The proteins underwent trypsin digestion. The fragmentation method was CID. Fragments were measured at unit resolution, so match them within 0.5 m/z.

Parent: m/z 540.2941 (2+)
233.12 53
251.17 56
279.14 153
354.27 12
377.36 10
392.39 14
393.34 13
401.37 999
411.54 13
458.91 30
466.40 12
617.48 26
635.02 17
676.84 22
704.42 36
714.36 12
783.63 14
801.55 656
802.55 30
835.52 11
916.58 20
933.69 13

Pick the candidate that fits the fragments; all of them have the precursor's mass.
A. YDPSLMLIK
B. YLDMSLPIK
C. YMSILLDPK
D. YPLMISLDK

The answer is A. b and y ions that find a matching peak: 8 for A, 5 for B, 4 for C and 3 for D.

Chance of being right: 99%
Fragment assignments: {"251.17": "a2", "279.14": "b2", "401.37": "y7++", "458.91": "y8++", "617.48": "y5", "704.42": "y6", "801.55": "y7", "916.58": "y8"}